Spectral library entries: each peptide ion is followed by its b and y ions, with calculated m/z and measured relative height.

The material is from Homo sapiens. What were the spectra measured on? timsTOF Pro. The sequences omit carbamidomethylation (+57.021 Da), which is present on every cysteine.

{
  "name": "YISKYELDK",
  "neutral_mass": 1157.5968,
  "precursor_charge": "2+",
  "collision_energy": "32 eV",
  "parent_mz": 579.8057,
  "mz_array": [882.457,995.541,504.266,667.330,375.224,784.388,492.282,795.425],
  "intensity_array": [100,70,62,55,48,38,25,18],
  "ann": ["y7","y8","y4","y5","y3","b6","b4","y6"]
}

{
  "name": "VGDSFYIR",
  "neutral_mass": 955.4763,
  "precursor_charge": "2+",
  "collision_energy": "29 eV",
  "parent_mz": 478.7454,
  "mz_array": [857.415,685.367,598.335,782.372,800.394,451.266],
  "intensity_array": [100,67,63,58,52,47],
  "ann": ["y7","y5","y4","b7","y6","y3"]
}

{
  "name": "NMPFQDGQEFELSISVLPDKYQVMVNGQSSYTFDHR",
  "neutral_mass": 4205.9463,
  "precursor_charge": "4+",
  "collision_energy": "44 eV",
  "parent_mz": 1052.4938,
  "mz_array": [343.143,675.321,506.728,599.268,838.384,733.297,918.377,1194.488,1047.420],
  "intensity_array": [100,94,82,79,74,55,37,36,35],
  "ann": ["b3","y5","y8++","y10++","y6","b6","b8","b10","b9"]
}

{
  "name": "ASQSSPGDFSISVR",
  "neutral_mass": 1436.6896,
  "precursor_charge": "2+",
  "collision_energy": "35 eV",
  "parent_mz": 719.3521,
  "mz_array": [977.505,374.167,287.135,361.219,461.199,474.303,561.336,708.404,880.452,1064.537,823.431,615.273,1279.628,1151.569,558.252],
  "intensity_array": [100,32,25,23,22,22,21,21,19,14,14,14,13,12,9],
  "ann": ["y9","b4","b3","y3","b5","y4","y5","y6","y8","y10","y7","b7","y12","y11","b6"]
}

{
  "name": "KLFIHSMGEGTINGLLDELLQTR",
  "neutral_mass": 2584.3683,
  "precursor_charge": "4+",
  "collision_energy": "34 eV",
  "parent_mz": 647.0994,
  "mz_array": [759.436,630.393,874.463,714.869,857.470,639.398,743.380,517.309,579.330,1100.631,1201.603,550.781,601.305],
  "intensity_array": [100,61,61,56,55,52,47,45,40,28,14,6,6],
  "ann": ["y6","y5","y7","b13++","b7","b5","b14++","y4","y10++","y9","b11","b10++","b11++"]
}

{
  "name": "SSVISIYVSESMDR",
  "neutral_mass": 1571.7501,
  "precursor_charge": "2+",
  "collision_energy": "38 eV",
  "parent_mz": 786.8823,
  "mz_array": [823.361,986.425,274.140,724.293,587.340,387.224,1099.509,1186.541,508.218,637.261,474.256,750.403],
  "intensity_array": [100,89,75,63,55,51,47,46,42,40,35,13],
  "ann": ["y7","y8","b3","y6","b6","b4","y9","y10","y4","y5","b5","b7"]
}

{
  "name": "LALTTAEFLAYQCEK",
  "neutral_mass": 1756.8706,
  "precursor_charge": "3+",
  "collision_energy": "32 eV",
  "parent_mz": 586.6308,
  "mz_array": [399.676,564.245,798.345,1058.498,787.382,727.308,364.158,500.308,700.388,847.456,436.186,960.540,911.429,571.345,1187.540],
  "intensity_array": [100,90,85,69,67,60,44,44,43,41,37,25,21,21,20],
  "ann": ["y6++","y4","y6","y8","y13++","y5","y5++","b5","b7","b8","y3","b9","y7","b6","y9"]
}

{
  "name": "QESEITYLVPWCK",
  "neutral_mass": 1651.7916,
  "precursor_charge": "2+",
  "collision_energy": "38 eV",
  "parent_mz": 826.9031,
  "mz_array": [590.276,1179.623,258.108,688.315,689.344,474.183,1066.539,1063.531,965.491,802.428,587.267,964.462,307.143],
  "intensity_array": [100,50,44,43,35,33,33,30,25,23,20,20,19],
  "ann": ["y4","y9","b2","b6","y5","b4","y8","b9","y7","y6","b5","b8","y2"]
}

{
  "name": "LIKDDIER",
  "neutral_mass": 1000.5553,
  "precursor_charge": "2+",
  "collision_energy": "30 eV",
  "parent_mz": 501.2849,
  "mz_array": [775.394,532.273,647.299,417.246,888.479,304.162],
  "intensity_array": [100,80,54,32,26,24],
  "ann": ["y6","y4","y5","y3","y7","y2"]
}

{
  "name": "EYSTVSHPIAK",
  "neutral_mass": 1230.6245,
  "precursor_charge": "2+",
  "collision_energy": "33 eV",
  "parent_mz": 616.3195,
  "mz_array": [428.287,852.494,939.526,751.446,652.378,667.293],
  "intensity_array": [100,77,47,47,35,24],
  "ann": ["y4","y8","y9","y7","y6","b6"]
}

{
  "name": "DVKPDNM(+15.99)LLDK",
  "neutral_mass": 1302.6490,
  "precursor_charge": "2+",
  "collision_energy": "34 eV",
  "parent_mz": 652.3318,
  "mz_array": [961.466,555.277,864.413,440.250,1089.561,816.356,1042.524,749.386,375.224],
  "intensity_array": [100,62,54,53,51,49,30,29,5],
  "ann": ["y8","b5","y7","b4","y9","b7","b9","y6","y3"]
}

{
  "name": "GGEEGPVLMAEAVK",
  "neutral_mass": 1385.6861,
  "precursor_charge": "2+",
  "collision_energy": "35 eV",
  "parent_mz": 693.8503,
  "mz_array": [761.423,626.278,373.135,517.298,648.339,957.544,860.491,446.261,1014.565],
  "intensity_array": [100,78,72,60,53,51,45,41,31],
  "ann": ["y7","b7","b4","y5","y6","y9","y8","y4","y10"]
}

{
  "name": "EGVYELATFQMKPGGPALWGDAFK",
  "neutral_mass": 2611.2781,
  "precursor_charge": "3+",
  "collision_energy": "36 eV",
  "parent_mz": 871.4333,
  "mz_array": [1061.542,776.379,699.342,875.443,286.140,578.246,1018.027,723.346,801.909,1082.548,925.967,691.330,1118.563,1164.080,1242.125,961.485,1474.751,531.274,1215.616,853.416],
  "intensity_array": [100,76,68,65,65,62,53,52,51,51,49,47,47,39,39,38,34,28,26,16],
  "ann": ["y10","b14++","b12++","y16++","b3","b5","y19++","y6","y15++","y20++","y17++","b6","y11","y21++","y23++","y18++","y14","y10++","y12","b16++"]
}